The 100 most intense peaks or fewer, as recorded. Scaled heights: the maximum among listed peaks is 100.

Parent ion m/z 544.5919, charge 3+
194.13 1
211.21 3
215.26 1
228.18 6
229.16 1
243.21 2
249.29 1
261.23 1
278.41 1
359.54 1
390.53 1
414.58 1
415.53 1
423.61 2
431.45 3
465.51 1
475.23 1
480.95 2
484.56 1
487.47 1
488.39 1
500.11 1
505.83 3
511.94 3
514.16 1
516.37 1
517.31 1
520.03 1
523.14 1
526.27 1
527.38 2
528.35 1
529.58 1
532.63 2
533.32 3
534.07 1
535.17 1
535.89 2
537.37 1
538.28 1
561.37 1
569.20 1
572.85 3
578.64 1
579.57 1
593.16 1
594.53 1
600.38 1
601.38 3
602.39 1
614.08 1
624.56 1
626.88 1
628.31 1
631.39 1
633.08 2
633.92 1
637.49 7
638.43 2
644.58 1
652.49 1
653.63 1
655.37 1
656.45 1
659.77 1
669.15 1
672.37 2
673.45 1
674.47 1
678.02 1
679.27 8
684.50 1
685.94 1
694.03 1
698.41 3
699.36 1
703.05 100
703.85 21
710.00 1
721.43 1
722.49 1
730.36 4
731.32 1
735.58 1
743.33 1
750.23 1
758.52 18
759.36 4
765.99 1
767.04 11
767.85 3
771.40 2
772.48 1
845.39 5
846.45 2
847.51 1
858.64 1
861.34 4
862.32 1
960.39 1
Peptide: VQMEALVMEGEHMK - almost certain
Elemental formula: C68H114N18O22S3
Calculated monoisotopic mass: 1630.7517 Da
Share of listed intensity explained: 53%
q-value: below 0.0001
Protein match: THAP-type domain-containing protein (BEMITA_LOCUS8958, A0A9P0AD89)
Position in protein: 269-282
Assigned peaks:
601.38 → y5
730.36 → y6
861.34 → y7
431.45 → y7²⁺
572.85 → y10²⁺
637.49 → y11²⁺
703.05 → y12²⁺
767.04 → y13²⁺
511.94 → y13³⁺
228.18 → b2
672.37 → b6
211.21 → b2-NH3
535.89 → b10-H2O²⁺
602.39 → y5+i
673.45 → b6+i
731.32 → y6+i
862.32 → y7+i

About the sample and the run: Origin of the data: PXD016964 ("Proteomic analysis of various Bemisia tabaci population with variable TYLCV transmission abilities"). Sample: Bemisia tabaci. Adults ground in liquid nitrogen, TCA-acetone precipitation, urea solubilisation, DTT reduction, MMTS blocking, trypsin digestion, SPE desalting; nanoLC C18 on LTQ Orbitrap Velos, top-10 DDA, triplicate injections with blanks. The sample: material: whole adult insects; medium: cotton seedlings. Proteins were subjected to digestion with trypsin. MS used: LTQ Orbitrap Velos. Fragment m/z values are accurate only to about 0.5.